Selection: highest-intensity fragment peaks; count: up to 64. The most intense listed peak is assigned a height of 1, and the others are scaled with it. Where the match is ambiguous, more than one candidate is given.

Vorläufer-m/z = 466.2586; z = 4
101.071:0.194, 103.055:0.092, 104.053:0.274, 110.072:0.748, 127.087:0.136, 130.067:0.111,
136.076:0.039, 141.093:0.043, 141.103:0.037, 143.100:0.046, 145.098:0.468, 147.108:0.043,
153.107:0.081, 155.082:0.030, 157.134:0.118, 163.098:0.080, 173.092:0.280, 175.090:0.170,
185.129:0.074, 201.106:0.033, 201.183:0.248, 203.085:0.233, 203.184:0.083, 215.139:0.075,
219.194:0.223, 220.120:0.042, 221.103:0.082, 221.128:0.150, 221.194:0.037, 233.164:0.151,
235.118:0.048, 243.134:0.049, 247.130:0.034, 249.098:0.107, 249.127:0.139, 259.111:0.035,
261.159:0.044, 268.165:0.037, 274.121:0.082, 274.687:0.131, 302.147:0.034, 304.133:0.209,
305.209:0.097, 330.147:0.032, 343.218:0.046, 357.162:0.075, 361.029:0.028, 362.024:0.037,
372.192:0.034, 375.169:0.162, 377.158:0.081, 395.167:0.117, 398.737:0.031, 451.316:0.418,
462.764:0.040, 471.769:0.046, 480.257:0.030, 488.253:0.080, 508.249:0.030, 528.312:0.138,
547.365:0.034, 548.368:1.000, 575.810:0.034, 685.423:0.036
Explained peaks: {"101.071": "imm. Q", "104.053": "imm. M", "110.072": "imm. H", "145.098": "a2", "155.082": "b2-H2O", "157.134": "int AI-CO", "173.092": "b2", "175.090": "int AM-CO", "185.129": "int AI", "203.085": "int AM", "215.139": "int LE-CO", "233.164": "int FL-CO", "235.118": "int HP", "243.134": "int LE", "261.159": "int FL", "274.121": "int AMA", "274.687": "y2++", "304.133": "b3", "343.218": "y3++", "357.162": "b4-H2O", "375.169": "b4", "377.158": "int EQH-H2O", "395.167": "int EQH", "398.737": "y4-NH3++", "451.316": "y1", "462.764": "y5-H2O++", "471.769": "y5++", "488.253": "b5", "508.249": "int LEQH", "528.312": "y6++", "548.368": "y2", "685.423": "y3"}
Putative peptide: TAMAIATFLEQHPK[+304.2054], probability 99%
Modified residues: an iTRAQ 8-plex tag on K14
Calculated mass: 1861.0075 Da
Precursor mass error: -1.2 ppm
Backbone bonds with an ion: 9 of 13
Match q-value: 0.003
Protein match: Cystathionine gamma-lyase (PCOR1329_LOCUS82712, A0ABN9YAU9)
Position in protein: 295-308
Observed mass: 1861.005 Da
Residues the ladder does not order: T1-A2, A6-F8, E10-Q11

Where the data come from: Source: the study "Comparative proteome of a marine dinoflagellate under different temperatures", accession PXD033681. The origin of the sample is Prorocentrum donghaiense. The sample: material: cells; medium: K medium in filtered seawater (30 psu); itraq mix: 19, 22, 25 and 28 °C, two biological replicates each. The peptides come from proteins digested with trypsin. Precursors were fragmented using HCD; instrument: Q Exactive.